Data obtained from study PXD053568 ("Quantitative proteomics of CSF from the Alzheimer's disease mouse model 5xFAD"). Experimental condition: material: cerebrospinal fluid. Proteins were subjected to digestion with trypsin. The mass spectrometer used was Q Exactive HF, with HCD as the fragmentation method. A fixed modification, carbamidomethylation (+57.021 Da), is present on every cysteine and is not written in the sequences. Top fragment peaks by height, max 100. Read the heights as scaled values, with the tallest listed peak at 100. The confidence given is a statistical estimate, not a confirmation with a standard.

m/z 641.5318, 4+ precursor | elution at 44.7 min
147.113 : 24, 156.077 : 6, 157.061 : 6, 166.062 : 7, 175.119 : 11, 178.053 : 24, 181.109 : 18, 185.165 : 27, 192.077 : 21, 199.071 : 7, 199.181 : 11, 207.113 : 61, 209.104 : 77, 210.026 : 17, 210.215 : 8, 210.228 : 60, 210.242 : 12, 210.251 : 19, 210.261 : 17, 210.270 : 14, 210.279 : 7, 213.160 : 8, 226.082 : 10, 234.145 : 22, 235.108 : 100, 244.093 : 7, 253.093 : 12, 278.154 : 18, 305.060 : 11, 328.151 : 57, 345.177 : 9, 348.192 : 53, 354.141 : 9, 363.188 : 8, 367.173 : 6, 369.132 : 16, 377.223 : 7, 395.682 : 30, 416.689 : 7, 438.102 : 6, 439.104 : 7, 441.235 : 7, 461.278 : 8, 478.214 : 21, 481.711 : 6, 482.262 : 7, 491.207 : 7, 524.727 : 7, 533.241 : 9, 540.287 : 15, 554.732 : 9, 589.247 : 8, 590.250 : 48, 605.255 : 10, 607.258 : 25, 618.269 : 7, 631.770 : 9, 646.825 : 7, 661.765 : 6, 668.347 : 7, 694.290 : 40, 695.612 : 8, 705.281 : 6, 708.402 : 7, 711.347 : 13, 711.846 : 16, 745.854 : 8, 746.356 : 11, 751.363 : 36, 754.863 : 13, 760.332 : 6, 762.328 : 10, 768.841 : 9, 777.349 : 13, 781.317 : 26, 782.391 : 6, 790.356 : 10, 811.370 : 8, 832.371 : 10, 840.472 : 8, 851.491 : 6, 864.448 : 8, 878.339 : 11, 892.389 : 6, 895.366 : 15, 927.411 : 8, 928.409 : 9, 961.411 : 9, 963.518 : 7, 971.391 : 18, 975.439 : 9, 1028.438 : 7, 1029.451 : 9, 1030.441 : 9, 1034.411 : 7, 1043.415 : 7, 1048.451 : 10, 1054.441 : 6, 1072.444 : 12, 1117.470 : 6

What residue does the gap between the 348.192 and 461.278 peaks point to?
Taking the difference yields 113.086, in agreement with leucine or isoleucine (L/I), residue mass 113.084.

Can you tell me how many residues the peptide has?
22 amino acid residues.

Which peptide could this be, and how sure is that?
SFILPHRPDNDESCNSSEDESK
ID confidence: firm

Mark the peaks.
147.113 → y1
207.113 → a2
234.145 → y2
235.108 → b2
345.177 → y3-H2O
348.192 → b3
363.188 → y3
461.278 → b4
478.214 → y4
554.732 → y19⁴⁺
589.247 → y5-H2O
607.258 → y5
646.825 → b11²⁺
694.290 → y6
711.347 → b12²⁺
711.846 → b12²⁺ iso1
745.854 → b13-H2O²⁺
746.356 → b13-H2O²⁺ iso1
754.863 → b13²⁺
781.317 → y7
851.491 → b7
878.339 → y8-NH3
895.366 → y8
1043.415 → y18-NH3²⁺